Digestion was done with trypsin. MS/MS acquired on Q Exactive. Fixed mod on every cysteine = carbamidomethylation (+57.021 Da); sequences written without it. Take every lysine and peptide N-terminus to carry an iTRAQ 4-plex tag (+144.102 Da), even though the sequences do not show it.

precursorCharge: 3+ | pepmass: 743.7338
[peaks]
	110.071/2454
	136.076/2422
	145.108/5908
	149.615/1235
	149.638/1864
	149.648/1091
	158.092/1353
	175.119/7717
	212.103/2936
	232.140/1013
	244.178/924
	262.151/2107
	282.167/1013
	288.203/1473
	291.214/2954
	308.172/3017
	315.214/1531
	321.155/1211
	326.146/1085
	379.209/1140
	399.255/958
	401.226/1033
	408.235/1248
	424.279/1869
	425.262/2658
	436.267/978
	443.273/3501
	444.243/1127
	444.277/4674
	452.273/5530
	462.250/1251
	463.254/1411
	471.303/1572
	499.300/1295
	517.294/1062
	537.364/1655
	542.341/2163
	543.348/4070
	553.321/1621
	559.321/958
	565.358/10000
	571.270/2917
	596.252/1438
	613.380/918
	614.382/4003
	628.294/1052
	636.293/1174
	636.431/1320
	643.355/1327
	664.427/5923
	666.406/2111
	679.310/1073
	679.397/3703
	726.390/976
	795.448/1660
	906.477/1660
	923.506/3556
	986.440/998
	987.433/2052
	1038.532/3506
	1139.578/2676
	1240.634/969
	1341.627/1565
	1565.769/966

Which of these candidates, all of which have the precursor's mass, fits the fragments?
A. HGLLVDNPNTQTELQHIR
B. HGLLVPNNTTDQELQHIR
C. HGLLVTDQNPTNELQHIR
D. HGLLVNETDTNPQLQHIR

B. Ion types: b and y; matched: 11 for A, 15 for B, 11 for C and 10 for D.

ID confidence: 99%
Peaks accounted for: 110.071 -> Imm-H | 145.108 -> cleaved tag | 158.092 -> y1-17 | 175.119 -> y1 | 212.103 -> int(PN) | 282.167 -> b1 | 288.203 -> y2 | 326.146 -> int(PNN) | 379.209 -> int(LQH) | 408.235 -> y3-17 | 424.279 -> a3 | 425.262 -> y3 | 452.273 -> b3 | 537.364 -> a4 | 553.321 -> y4 | 565.358 -> b4 | 636.431 -> a5 | 664.427 -> b5 | 666.406 -> y5 | 795.448 -> y6 | 906.477 -> y7-17 | 923.506 -> y7 | 1038.532 -> y8 | 1139.578 -> y9 | 1240.634 -> y10 | 1565.769 -> y13